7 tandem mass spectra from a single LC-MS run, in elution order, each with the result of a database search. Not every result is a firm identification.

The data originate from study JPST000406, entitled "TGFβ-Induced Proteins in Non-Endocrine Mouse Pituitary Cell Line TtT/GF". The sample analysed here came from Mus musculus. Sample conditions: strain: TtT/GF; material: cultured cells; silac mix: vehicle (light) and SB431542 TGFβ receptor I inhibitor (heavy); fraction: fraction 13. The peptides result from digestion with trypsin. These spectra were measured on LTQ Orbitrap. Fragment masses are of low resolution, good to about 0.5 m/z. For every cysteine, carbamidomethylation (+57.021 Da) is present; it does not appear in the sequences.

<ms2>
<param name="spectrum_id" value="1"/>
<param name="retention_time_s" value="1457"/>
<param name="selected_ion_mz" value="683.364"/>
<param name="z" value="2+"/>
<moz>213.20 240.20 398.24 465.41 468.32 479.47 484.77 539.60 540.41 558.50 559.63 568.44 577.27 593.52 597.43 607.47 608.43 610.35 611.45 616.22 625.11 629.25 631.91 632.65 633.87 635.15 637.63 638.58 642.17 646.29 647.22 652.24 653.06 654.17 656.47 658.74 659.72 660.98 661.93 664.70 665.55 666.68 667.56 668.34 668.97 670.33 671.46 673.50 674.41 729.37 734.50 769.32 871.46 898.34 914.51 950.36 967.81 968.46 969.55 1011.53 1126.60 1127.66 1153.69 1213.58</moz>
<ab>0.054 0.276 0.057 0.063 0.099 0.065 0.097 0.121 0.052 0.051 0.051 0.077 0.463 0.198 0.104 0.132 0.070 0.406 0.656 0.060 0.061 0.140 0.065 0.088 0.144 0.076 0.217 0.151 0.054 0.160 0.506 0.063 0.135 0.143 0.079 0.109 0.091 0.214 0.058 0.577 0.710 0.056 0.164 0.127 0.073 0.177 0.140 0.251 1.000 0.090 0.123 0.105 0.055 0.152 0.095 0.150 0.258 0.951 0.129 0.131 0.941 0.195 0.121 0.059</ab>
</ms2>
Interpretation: VLGQPHHELDSK[Label:13C(6)]
ID confidence: 99%
Formula: C53[13C]6H94N18O19
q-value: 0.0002
Neutral mass: 1364.713 Da
Order taken from the database: G3-Q4
Assignments: 213.20 b2 | 240.20 y2 | 398.24 b4 | 468.32 y4 | 484.77 y8++ | 568.44 y10-H2O++ | 577.27 y10++ | 597.43 y5 | 607.47 b11++ | 633.87 y11++ | 674.41 parent-H2O++ | 734.50 y6 | 769.32 b7 | 871.46 y7 | 898.34 b8 | 968.46 y8 | 969.55 y8 13C | 1011.53 b9 | 1126.60 b10 | 1127.66 b10 13C | 1153.69 y10 | 1213.58 b11

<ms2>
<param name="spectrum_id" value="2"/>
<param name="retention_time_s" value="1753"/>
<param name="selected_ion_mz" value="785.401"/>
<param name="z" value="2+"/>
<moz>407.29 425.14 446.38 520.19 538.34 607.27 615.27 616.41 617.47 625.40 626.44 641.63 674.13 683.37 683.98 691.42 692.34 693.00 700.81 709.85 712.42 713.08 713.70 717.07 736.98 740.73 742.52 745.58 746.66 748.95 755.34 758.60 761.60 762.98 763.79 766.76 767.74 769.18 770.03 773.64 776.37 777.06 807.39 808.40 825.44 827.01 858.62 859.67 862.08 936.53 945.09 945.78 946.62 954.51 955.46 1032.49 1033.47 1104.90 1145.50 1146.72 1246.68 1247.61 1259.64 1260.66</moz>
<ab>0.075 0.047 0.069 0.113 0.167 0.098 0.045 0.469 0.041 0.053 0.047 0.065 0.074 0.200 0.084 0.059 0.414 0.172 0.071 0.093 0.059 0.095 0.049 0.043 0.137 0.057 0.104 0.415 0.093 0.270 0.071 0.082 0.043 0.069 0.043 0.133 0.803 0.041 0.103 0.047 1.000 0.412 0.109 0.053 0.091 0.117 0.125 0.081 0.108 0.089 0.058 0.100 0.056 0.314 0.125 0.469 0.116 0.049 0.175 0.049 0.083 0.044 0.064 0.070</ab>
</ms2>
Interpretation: ADHTLSSLEPAHSAK[Label:13C(6)]
ID confidence: 99%
Formula: C60[13C]6H106N20O24
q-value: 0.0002
From protein: BRO1 domain-containing protein BROX (Brox, Q8K2Q7)
Neutral mass: 1568.787 Da
Order taken from the database: A1-D2, P10-H12, S13-K15
Assignments: 407.29 b4-H2O | 425.14 b4 | 520.19 b5-H2O | 538.34 b5 | 607.27 b6-H2O | 616.41 y6 | 617.47 y6 13C | 625.40 b6 | 692.34 y13++ | 712.42 b7 | 745.58 y7 | 746.66 y7 13C | 776.37 parent-H2O++ | 807.39 b8-H2O | 808.40 b8-H2O 13C | 825.44 b8 | 858.62 y8 | 859.67 y8 13C | 936.53 b9-H2O | 945.78 y9 | 946.62 y9 13C | 954.51 b9 | 955.46 b9 13C | 1032.49 y10 | 1145.50 y11 | 1246.68 y12 | 1247.61 y12 13C | 1259.64 b12

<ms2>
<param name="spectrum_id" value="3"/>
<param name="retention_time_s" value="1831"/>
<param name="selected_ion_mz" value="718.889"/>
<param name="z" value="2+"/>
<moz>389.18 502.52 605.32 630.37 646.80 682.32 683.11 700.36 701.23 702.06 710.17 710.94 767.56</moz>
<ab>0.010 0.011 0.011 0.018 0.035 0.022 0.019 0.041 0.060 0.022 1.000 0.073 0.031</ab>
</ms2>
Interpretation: QVEEALHQLHAR[Label:13C(6)]
ID confidence: 90%
Formula: C55[13C]6H99N21O19
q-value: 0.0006
From protein: 26S proteasome non-ATPase regulatory subunit 9 (Psmd9, Q9CR00)
Neutral mass: 1435.763 Da
Order taken from the database: Q1-L6, Q8-R12
Assignments: 630.37 y5 | 710.17 parent-H2O++ | 767.56 y6

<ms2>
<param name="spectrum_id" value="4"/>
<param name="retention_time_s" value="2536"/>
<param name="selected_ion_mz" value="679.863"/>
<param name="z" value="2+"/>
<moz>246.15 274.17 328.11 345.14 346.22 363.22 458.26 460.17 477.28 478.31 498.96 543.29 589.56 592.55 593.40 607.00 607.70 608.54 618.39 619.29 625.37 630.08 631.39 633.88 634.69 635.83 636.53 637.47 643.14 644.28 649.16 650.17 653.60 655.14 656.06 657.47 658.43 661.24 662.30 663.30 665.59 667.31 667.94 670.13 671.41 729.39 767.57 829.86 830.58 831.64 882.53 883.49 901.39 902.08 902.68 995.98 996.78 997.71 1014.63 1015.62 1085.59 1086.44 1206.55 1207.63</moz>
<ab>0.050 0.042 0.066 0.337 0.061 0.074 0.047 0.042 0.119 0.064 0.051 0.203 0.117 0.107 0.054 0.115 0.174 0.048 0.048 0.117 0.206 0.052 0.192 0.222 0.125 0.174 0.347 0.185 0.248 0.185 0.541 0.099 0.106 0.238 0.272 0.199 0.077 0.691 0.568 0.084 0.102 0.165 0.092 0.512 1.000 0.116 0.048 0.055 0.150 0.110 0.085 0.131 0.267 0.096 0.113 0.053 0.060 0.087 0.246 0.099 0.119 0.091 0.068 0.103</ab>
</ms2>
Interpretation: CLALATHDNPLK[Label:13C(6)]
ID confidence: 99%
Formula: C52[13C]6H97N17O18S
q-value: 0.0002
From protein: Sarcoplasmic/endoplasmic reticulum calcium ATPase 2 (Atp2a2, O55143)
Neutral mass: 1357.711 Da
Order taken from the database: C1-L2, P10-L11
Assignments: 246.15 a2 | 274.17 b2 | 328.11 b3-NH3 | 345.14 b3 | 363.22 y3 | 458.26 b4 | 460.17 y4-NH3 | 477.28 y4 | 543.29 y10++ | 592.55 y5 | 593.40 y5 13C | 729.39 y6 | 767.57 b7 | 830.58 y7 | 882.53 b8 | 883.49 y8-H2O | 901.39 y8 | 1014.63 y9 | 1015.62 y9 13C | 1085.59 y10 | 1086.44 y10 13C | 1206.55 b11

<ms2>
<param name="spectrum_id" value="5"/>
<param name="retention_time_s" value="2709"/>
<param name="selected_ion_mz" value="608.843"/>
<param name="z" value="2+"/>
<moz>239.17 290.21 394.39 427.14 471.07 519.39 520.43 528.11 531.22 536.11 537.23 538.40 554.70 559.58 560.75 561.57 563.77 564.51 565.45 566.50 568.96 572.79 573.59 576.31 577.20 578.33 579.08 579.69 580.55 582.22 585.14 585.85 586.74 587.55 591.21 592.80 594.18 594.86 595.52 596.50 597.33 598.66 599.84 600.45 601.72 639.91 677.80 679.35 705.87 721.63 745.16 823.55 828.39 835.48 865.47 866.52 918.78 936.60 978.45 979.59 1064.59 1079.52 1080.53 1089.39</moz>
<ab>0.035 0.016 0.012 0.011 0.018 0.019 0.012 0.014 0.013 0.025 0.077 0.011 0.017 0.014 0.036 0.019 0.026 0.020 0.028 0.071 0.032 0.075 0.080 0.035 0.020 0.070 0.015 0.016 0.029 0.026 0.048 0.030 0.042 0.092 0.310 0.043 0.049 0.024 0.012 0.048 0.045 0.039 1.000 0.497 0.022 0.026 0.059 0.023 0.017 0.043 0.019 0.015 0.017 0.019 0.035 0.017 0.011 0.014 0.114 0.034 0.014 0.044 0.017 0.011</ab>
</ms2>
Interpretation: HTLGEVWIQK[Label:13C(6)]
ID confidence: 90%
Formula: C50[13C]6H87N15O15
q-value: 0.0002
From protein: 60S ribosomal export protein NMD3 (Nmd3, Q99L48)
Neutral mass: 1215.671 Da
Order taken from the database: G4-E5, V6-K10
Assignments: 239.17 b2 | 599.84 parent-H2O++ | 679.35 y5 | 865.47 y7 | 866.52 y7 13C | 978.45 y8 | 979.59 y8 13C | 1079.52 y9 | 1080.53 y9 13C

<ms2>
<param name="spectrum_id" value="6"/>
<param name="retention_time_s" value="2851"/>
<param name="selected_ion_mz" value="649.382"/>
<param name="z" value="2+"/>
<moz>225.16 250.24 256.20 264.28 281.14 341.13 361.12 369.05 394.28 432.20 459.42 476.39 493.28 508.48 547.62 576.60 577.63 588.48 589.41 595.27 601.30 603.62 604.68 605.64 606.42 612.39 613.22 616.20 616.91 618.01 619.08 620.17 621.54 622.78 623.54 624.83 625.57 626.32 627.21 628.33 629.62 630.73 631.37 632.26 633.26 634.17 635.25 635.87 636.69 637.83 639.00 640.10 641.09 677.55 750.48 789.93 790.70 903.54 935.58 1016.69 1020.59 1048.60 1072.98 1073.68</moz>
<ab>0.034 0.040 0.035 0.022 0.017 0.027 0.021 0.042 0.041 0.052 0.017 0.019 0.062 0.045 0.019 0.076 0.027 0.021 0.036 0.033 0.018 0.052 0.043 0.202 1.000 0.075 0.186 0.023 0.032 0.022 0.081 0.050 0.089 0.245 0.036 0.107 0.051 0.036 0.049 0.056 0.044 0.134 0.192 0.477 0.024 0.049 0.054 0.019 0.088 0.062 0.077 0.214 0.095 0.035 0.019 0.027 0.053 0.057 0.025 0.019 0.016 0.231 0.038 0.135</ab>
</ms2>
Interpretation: SHGLLIEQGIPK[Label:13C(6)]
ID confidence: 99%
Formula: C52[13C]6H98N16O17
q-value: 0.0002
Neutral mass: 1296.749 Da
Order taken from the database: S1-H2, Q8-G9, P11-K12
Assignments: 225.16 b2 | 250.24 y2 | 264.28 b3-H2O | 621.54 b6 | 677.55 y6 | 750.48 b7 | 903.54 y8 | 935.58 b9 | 1016.69 y9 | 1048.60 b10 | 1073.68 y10

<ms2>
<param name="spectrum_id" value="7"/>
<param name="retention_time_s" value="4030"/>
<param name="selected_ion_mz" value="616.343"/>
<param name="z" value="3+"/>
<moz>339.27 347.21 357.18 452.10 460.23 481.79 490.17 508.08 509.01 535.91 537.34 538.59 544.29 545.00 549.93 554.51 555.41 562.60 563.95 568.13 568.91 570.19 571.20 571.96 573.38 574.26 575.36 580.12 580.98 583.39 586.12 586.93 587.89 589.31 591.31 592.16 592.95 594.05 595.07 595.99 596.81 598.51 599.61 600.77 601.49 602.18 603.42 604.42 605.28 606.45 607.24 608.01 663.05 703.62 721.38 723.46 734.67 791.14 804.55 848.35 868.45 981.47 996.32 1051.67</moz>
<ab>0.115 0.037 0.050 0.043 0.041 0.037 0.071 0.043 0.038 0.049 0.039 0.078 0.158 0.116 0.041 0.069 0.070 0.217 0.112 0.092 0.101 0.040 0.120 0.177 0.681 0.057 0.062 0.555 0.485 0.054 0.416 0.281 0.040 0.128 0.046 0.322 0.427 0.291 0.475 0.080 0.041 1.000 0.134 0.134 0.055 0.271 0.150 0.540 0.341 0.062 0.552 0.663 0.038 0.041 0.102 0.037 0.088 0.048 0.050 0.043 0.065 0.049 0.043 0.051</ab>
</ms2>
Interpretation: TQHGVLSQQFVELINK[Label:13C(6)]
ID confidence: 35%
Neutral mass: 1846.007 Da
Assignments: 339.27 a3 | 563.95 b10++ | 604.42 b11-H2O++ or y5-H2O | 663.05 y11++ | 721.38 y6 | 723.46 b7 | 734.67 b13++ | 791.14 b14++ | 868.45 y7